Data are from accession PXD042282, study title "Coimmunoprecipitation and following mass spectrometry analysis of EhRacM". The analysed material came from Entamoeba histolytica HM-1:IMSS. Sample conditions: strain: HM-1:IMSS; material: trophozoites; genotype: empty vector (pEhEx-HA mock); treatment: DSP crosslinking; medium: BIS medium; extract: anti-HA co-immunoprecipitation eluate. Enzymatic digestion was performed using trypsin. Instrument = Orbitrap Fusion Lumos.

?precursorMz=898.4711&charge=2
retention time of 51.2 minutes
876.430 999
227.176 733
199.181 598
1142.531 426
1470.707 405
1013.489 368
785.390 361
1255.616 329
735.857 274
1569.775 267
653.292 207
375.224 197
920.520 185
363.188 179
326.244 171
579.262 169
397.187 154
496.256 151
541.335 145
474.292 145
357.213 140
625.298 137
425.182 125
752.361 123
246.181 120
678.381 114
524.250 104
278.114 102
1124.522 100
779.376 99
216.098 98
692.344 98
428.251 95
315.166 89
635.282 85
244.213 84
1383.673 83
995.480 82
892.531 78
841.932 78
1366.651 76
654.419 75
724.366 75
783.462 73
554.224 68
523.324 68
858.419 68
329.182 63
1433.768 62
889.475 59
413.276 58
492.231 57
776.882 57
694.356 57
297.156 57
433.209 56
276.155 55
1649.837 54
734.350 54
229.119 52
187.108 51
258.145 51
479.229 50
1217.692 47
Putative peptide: IIVSQIEHPSISESEK - high
Mods: none
Calculated monoisotopic mass: 1794.9363 Da
Share of listed intensity explained: 76%
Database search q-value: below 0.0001
From protein: cysteine desulfurase (EHI_136380, A0A8U0WPM8)
Organism: Entamoeba histolytica
Fragment ions: int. VS (187.11), a2 (199.18), int. SQ (216.10), b2 (227.18), y2-H2O (258.15), y2 (276.16), int. VSQ-H2O (297.16), int. VSQ (315.17), b3 (326.24), int. SQI (329.18), y3 (363.19), b4 (413.28), int. IVSQ (428.25), y4 (492.23), b5-H2O (523.32), b5 (541.34), y5 (579.26), b6 (654.42), y6 (692.34), y13 2+ (735.86), y14-NH3 2+ (776.88), y7 (779.38), b7 (783.46), y14 2+ (785.39), y15 2+ (841.93), y8-H2O (858.42), y8 (876.43), precursor-H2O 2+ (889.48), a8 (892.53), b8 (920.52), y9-H2O (995.48), y9 (1013.49), y10-H2O (1124.52), y10 (1142.53), b11 (1217.69), y11 (1255.62), y12-NH3 (1366.65), y12 (1383.67), b13 (1433.77), y13 (1470.71), y14 (1569.78), b15 (1649.84)